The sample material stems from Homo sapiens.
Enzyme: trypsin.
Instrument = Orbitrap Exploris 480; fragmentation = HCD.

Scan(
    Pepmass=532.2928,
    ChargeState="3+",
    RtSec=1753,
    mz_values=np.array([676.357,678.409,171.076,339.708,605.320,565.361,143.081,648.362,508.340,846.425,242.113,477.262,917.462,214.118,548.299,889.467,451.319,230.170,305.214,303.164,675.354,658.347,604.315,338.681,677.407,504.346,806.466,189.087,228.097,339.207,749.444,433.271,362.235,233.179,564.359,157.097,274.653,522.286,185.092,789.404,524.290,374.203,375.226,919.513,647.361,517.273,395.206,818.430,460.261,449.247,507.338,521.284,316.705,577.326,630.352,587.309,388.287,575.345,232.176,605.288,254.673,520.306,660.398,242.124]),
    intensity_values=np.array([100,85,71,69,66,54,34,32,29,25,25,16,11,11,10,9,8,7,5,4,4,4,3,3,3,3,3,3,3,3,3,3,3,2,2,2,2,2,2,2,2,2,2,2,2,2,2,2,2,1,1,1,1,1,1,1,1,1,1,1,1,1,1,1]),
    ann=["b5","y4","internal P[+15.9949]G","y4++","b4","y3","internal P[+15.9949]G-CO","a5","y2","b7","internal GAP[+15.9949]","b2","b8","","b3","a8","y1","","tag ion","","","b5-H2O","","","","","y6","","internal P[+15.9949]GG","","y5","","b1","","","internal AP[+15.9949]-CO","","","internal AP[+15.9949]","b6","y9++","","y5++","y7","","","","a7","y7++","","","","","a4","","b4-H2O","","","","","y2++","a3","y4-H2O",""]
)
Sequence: [+304.2071]-GDAGAP[+15.9949]GAP[+15.9949]GGK[+304.2071] (probable, 90%)
PTMs: a TMTpro tag on the N-terminus, oxidation on P6, oxidation on P9 and a TMTpro tag on K12
Monoisotopic mass: 1593.8608 Da
Explained intensity: 90%
Bond coverage: 11 of 11
Protein: Collagen alpha-1(III) chain (COL3A1, P02461)
Order not shown by the fragments: none